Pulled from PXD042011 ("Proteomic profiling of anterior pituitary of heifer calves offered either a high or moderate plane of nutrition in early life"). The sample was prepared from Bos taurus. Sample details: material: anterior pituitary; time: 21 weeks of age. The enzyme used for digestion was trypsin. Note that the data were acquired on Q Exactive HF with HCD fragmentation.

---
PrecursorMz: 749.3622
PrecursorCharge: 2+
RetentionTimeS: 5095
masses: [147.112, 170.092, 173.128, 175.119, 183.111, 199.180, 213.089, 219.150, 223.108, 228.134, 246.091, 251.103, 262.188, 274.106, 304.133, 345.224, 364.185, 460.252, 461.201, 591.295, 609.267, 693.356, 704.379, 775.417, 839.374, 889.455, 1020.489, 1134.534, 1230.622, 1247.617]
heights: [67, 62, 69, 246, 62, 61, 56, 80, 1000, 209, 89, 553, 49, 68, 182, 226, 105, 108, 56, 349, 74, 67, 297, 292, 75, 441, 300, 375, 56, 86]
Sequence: SYLNMNAIMDAVR (99%)
Mods: none
Elemental formula: C63H104N18O20S2
Error: -1.1 ppm
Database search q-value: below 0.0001
Taxon: Bos taurus
Neutral mass: 1496.710 Da
Peaks accounted for:
* 223.108 = a(2)
* 251.103 = b(2)
* 889.455 = y(8)
* 1134.534 = y(10)
* 591.295 = y(5)
* 1020.489 = y(9)
* 704.379 = y(6)
* 775.417 = y(7)
* 175.119 = y(1)
* 345.224 = y(3)
* 228.134 = internal LN
* 460.252 = y(4)
* 364.185 = b(3)
* 246.091 = internal NM
* 1247.617 = y(11)
* 609.267 = b(5)
* 461.201 = b(4)-NH3